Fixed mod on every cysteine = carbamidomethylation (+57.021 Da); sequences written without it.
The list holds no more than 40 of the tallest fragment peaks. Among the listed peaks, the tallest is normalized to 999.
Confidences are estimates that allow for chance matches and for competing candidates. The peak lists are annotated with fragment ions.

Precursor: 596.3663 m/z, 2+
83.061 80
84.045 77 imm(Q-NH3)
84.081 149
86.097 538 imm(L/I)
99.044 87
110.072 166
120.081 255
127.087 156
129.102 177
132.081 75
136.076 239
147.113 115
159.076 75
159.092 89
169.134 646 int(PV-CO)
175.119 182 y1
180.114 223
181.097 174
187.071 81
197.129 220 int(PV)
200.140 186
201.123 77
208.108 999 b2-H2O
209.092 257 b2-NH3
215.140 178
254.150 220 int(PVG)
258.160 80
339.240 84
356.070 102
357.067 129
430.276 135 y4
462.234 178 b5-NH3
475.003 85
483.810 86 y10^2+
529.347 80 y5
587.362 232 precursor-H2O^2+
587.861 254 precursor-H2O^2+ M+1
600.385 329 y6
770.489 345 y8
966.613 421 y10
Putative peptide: QPPVGIAVALAR
Est. probability: 0.99
Molecular formula: C54H94N16O14
Mass error: +3.8 ppm
Cleavages seen: 6 of 11
Source protein: BAH and coiled-coil domain-containing protein 1 (BAHCC1, Q9P281)
Location: 700-711
Measured neutral mass: 1190.718 Da

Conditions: The sample was prepared from Homo sapiens. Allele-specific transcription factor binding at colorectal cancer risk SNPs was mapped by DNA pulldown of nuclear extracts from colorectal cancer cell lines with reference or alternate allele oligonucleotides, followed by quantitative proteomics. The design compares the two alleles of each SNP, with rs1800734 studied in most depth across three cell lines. Conditions of this sample: strain: COLO320. Enzymatic digestion was performed using trypsin. Note that fragmentation was by HCD.